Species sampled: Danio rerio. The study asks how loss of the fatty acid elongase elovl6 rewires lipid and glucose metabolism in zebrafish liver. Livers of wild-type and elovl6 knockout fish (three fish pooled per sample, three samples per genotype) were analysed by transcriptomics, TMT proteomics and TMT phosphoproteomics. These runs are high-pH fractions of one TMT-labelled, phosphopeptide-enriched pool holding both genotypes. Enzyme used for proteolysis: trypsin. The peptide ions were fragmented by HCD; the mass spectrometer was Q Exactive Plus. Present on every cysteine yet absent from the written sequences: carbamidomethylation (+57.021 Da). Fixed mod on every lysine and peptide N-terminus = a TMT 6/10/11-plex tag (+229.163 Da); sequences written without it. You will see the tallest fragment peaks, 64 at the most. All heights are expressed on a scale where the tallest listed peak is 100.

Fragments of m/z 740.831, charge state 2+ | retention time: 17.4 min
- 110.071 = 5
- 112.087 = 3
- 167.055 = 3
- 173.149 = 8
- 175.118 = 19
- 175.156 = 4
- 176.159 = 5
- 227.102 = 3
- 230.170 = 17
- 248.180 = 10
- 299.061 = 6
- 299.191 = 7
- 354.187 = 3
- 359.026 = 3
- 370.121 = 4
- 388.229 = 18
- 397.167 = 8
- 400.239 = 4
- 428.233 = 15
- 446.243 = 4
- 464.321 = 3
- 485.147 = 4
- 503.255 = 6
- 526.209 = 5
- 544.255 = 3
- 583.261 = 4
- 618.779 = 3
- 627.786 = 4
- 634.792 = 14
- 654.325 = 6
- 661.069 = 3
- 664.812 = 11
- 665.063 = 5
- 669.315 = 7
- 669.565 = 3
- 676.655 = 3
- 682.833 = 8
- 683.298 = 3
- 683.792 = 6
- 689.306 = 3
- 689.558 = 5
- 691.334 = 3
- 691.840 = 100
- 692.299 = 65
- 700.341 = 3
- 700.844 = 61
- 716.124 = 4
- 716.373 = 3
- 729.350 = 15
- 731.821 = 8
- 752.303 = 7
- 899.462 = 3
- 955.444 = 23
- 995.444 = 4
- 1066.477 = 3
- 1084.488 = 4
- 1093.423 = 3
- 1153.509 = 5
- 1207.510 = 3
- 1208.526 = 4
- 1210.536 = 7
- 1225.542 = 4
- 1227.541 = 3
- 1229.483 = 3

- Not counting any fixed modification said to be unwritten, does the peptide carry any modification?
  Yes, list phosphorylation on S1.

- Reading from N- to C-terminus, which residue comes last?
  R = arginine.

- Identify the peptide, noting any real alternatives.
  S(+79.97)EPEPEDNVR
Posterior probability: 99%

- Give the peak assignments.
  m/z 175.118: y(1) +R
m/z 388.229: y(3) +NV
m/z 503.255: y(4) +D
m/z 729.350: y(6) +PE
m/z 955.444: y(8) +PE
m/z 1084.488: y(9) +E
m/z 397.167: b(1) +S(+79.97)
m/z 526.209: b(2) +E
m/z 752.303: b(4) +PE
m/z 1093.423: b(7) +PED
m/z 1066.477: y(9)-H2O
m/z 428.233: b(2)-H3PO4
m/z 654.325: b(4)-H3PO4
m/z 995.444: b(7)-H3PO4
m/z 691.840: prec-H3PO4++
m/z 731.821: prec-H2O++
m/z 227.102: int. EP
m/z 112.087: imm(R-NH3)
m/z 230.170: intact tag